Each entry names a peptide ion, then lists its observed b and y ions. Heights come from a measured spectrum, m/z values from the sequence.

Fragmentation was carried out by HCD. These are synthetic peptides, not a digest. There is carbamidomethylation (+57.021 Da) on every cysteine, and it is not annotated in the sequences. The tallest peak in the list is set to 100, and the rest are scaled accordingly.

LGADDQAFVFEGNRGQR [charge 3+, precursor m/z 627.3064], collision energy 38
171.11 97 b2
175.12 49 y1
242.15 17 b3
303.18 4 y2
344.19 31 y6++
357.18 9 b4
360.20 16 y3
408.71 7 y7++
472.20 4 b5
482.24 33 y8++
516.30 3 y4
531.78 34 y9++
605.31 72 y10++
640.83 85 y11++
687.36 19 y6
704.86 100 y12++
762.37 64 y13++
816.41 7 y7
819.88 43 y14++
855.40 33 y15++
883.91 90 y16++
963.48 9 y8
1062.54 4 y9
1209.61 4 y10

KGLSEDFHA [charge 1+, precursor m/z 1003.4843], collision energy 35
186.12 8 b2
227.11 100 y2
299.21 15 b3
374.18 40 y3
386.24 7 b4
489.21 30 y4
515.28 34 b5
618.25 15 y5
630.31 87 b6
705.28 27 y6
777.38 60 b7
818.37 11 y7
875.39 28 y8
914.44 79 b8

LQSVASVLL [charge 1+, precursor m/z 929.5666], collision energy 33
242.15 100 b2
245.19 16 y2
329.18 57 b3
428.25 16 b4
499.29 12 b5
586.32 10 b6
685.39 7 b7
798.47 1 b8

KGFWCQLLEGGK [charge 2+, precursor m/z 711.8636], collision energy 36
147.11 31 y1
186.12 22 b2
204.13 37 y2
261.16 100 y3
333.19 17 b3
390.20 52 y4
404.18 3 b6++
460.73 2 b7++
503.28 44 y5
519.27 16 b4
545.77 1 y9++
616.37 25 y6
679.30 11 b5
744.43 11 y7
807.36 22 b6
904.46 40 y8
920.44 29 b7
1033.53 13 b8
1090.54 18 y9
1162.57 6 b9
1219.59 1 b10
1237.60 6 y10
1276.61 3 b11
1294.62 17 y11

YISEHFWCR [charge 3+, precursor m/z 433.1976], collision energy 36
175.12 21 y1
277.15 1 b2
335.15 16 y2
403.18 37 y5++
467.70 1 y6++
511.22 8 y7++
521.23 56 y3
668.30 100 y4
805.36 25 y5
934.40 5 y6
1021.43 8 y7

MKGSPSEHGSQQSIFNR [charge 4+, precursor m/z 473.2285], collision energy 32
175.12 17 y1
218.62 2 y3++
260.14 10 b2
275.16 2 y4++
289.16 13 y2
317.16 1 b3
359.17 1 b7++
376.17 2 b11+++
404.20 5 b4
427.69 2 b8++
436.23 100 y3
447.87 1 b13+++
456.21 4 b9++
499.72 10 b10++
549.31 35 y4
563.75 18 b11++
587.29 1 y10++
627.78 7 b12++
636.35 24 y5
671.30 3 b13++
764.40 1 y6
854.38 2 b8
998.44 1 b10
1126.49 2 b11

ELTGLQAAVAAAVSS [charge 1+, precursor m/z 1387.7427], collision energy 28
401.20 4 b4
514.29 16 b5
642.35 28 b6
713.38 54 b7
784.42 100 b8
883.49 94 b9
954.53 85 b10
1025.56 82 b11
1096.60 68 b12
1195.67 21 b13
1282.70 7 b14

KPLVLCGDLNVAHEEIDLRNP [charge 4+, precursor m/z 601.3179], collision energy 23
116.07 16 y1
356.21 22 b6++
386.21 7 y3
438.31 28 b4
442.24 26 b8++
498.78 9 b9++
499.30 20 y4
507.27 11 y13+++
551.39 41 b5
555.80 13 b10++
559.29 10 b15+++
561.78 12 y9++
597.30 100 y10++
614.33 30 y5
617.96 17 y16+++
646.83 29 y11++
655.65 16 y17+++
703.85 99 y12++
709.38 11 b13++
711.42 11 b6
760.40 39 y13++
817.91 27 y14++
838.43 32 b15++
846.42 54 y15++
883.47 36 b8
926.44 11 y16++

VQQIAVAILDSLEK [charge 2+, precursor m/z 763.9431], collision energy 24
147.11 11 y1
228.13 98 b2
356.19 92 b3
469.28 40 b4
476.27 15 y4
540.31 29 b5
639.38 21 b6
650.38 32 y12++
704.38 30 y6
710.42 12 b7
714.41 16 y13++
817.47 46 y7
888.50 82 y8
987.57 57 y9
1058.61 100 y10
1171.69 54 y11
1299.75 67 y12

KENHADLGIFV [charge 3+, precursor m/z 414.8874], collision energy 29
118.09 83 y1
255.13 1 b4++
258.14 1 b2
265.15 41 y2
290.65 1 b5++
348.16 11 b6++
372.19 1 b3
404.70 9 b7++
433.21 100 b8++
489.75 51 b9++
509.25 4 b4
563.29 5 b10++
580.28 3 b5
695.31 7 b6
808.39 5 b7
865.42 77 b8
978.50 32 b9

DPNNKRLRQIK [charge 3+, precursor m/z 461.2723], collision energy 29
147.11 39 y1
528.34 32 y8++
585.36 100 y9++
633.89 24 y10++